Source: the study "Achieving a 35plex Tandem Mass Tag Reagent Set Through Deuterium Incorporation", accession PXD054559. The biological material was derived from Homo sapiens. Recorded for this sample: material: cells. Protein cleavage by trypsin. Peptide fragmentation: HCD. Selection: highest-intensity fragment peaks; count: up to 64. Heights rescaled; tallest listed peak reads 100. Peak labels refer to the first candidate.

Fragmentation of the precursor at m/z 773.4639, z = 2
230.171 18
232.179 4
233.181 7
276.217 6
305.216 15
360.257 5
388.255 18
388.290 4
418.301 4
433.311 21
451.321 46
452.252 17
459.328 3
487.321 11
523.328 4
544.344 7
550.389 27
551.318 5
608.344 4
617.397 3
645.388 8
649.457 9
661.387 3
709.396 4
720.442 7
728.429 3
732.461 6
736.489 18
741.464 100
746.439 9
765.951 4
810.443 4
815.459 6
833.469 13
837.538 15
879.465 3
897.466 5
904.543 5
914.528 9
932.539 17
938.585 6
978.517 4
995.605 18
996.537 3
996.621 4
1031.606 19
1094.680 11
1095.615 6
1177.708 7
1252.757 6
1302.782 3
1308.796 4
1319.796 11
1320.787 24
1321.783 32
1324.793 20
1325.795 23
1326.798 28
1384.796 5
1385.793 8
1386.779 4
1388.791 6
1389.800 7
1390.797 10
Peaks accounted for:
whole tag 305.216
y1-H2O 433.311
y1 451.321
b1 452.252
b2-CH4SO 487.321
a2 523.328
b3-CH4SO 544.344
y2 550.389
b2 551.318
b3 608.344
b4-CH4SO 645.388
y3 649.457
b4 709.396
y4 736.489
precursor-CH4SO 2+ 741.464
b5-CH4SO 746.439
b5 810.443
b6-CH4SO 833.469
y5 837.538
b6-H2O 879.465
b6 897.466
b7-CH4SO 932.539
y6 938.585
b7-H2O 978.517
y7 995.605
b7 996.537
b8-CH4SO 1031.606
y8 1094.680
b8 1095.615
Plausible peptides:
1. (tmtpro)-M(ox)VGTTSVVK(tmtpro) (prob. 99%)
PTMs: a TMTpro tag on the N-terminus, oxidation on M1 and a TMTpro tag on K9
Chemical formula: C55[13C]14H122N12[15N]4O20S
Share of listed intensity explained: 58%
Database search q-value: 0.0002
From protein: Transcriptional regulator QRICH1 (QRICH1, Q2TAL8)
Taxon: Homo sapiens
Order not shown by the fragments: none